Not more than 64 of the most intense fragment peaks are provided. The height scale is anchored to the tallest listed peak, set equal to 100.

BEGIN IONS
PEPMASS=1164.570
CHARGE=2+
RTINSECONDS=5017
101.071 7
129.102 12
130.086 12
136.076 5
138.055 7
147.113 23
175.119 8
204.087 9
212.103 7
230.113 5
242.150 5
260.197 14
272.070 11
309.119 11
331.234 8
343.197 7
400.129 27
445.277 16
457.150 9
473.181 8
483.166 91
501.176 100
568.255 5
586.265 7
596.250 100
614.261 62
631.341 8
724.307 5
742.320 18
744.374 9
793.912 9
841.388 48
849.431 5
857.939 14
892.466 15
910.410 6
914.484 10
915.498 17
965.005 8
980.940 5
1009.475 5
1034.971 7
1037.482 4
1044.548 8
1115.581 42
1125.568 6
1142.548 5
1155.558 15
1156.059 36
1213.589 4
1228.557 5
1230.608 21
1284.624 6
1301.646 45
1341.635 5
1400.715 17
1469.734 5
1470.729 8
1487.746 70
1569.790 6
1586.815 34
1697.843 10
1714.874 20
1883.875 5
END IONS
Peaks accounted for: [(101.071, "imm. Q"), (129.102, "y1-H2O"), (130.086, "y1-NH3"), (147.113, "y1"), (212.103, "QT-H2O internal"), (230.113, "QT internal"), (242.150, "LQ internal"), (260.197, "y2"), (272.070, "b2"), (331.234, "y3"), (343.197, "QTL internal"), (400.129, "b3"), (445.277, "y4"), (473.181, "a4"), (483.166, "b4-H2O"), (501.176, "b4"), (586.265, "a5"), (596.250, "b5-H2O"), (614.261, "b5"), (631.341, "y6"), (724.307, "b6-H2O"), (742.320, "b6"), (744.374, "y14 2+"), (793.912, "y15 2+"), (841.388, "b7"), (849.431, "y16-NH3 2+"), (857.939, "y16 2+"), (910.410, "b8-H2O"), (914.484, "y17 2+"), (915.498, "y8"), (965.005, "y18 2+"), (1009.475, "b9-H2O"), (1034.971, "b19 2+"), (1044.548, "y9"), (1115.581, "y10"), (1155.558, "precursor-H2O 2+"), (1156.059, "precursor-NH3 2+"), (1213.589, "y11-NH3"), (1230.608, "y11"), (1284.624, "y12-NH3"), (1301.646, "y12"), (1400.715, "y13"), (1469.734, "y14-H2O"), (1470.729, "y14-NH3"), (1487.746, "y14"), (1569.790, "y15-NH3"), (1586.815, "y15"), (1697.843, "y16-NH3"), (1714.874, "y16")]
Match: (-17.03)-QC(+57.02)QTLQVSVADAEQRGENALK
Assignment confidence: near certain, 99%
Mods: cyclisation to pyroglutamate on the N-terminus and carbamidomethylation on C2
Monoisotopic mass: 2327.1176 Da
Backbone bonds with an ion: 17 of 20
From protein: Keratin, type II cytoskeletal 4 (KRT4, P19013)
Location: 375-395
Neutral mass: 2327.125 Da

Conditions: The biological source of the sample is Homo sapiens. Sample details: material: saliva; clinical group: healthy; fraction: 6. Peptides were produced with trypsin as the protease. Fragmentation technique: HCD.